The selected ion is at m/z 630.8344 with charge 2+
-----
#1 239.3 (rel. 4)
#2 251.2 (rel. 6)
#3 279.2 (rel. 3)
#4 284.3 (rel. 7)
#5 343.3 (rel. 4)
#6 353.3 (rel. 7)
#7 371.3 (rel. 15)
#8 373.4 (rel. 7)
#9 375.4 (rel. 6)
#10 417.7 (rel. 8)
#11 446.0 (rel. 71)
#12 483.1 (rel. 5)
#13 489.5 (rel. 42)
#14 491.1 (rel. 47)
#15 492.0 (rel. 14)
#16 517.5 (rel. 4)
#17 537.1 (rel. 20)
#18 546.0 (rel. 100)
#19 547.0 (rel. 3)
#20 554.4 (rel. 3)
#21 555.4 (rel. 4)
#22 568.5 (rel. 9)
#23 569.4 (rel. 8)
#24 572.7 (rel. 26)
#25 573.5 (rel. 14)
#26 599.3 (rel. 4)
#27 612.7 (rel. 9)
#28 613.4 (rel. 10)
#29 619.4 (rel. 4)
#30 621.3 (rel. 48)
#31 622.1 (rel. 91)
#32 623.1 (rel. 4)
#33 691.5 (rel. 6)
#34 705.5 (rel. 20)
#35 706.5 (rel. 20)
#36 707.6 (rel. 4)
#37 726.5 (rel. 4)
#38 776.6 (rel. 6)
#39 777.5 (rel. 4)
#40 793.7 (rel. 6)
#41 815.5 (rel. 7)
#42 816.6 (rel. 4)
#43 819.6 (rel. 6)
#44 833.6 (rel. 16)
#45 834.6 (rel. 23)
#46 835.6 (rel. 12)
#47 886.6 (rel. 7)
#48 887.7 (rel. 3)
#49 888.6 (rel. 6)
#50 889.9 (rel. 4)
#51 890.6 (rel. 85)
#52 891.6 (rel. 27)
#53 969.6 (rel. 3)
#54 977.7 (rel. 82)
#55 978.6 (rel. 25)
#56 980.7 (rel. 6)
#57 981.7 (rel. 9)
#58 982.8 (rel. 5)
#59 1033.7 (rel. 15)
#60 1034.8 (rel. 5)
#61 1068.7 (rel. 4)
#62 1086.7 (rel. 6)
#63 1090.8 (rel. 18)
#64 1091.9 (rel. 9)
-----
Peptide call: AVLSPM[Oxidation]EAATVR, probability 99%
Chemical formula: C53H93N15O18S
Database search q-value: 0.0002
Precursor neutral mass: 1259.654 Da
Stretches of unproven order: A1-V2, M6-E7, T10-V11
Peak labels:
- 375.4: y3
- 517.5: y5
- 793.7: y7
- 890.6: y8
- 446.0: y8++
- 977.7: y9
- 489.5: y9++
- 1090.8: y10
- 546.0: y10++
- 284.3: b3
- 371.3: b4
- 815.5: b8
- 886.6: b9
- 1086.7: b11
- 776.6: y7-NH3
- 537.1: y10-H2O++
- 353.3: b4-H2O
- 726.5: b7-H2O
- 969.6: b10-H2O
- 1068.7: b11-H2O
- 343.3: a4
- 622.1: prec-H2O++
- 816.6: b8 iso1
- 887.7: b9 iso1
- 891.6: y8 iso1
- 978.6: y9 iso1
- 1091.9: y10 iso1

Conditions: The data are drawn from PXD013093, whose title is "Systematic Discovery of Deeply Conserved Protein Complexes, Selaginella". The sample originates from Selaginella moellendorffii. Recorded for this sample: run type: fraction series; material: green tissue; extract: native protein extract, size exclusion chromatography; fraction: SEC fraction 23. Cleavage enzyme: trypsin. MS/MS acquired on Orbitrap Fusion Lumos. Fragment m/z values are accurate only to about 0.5.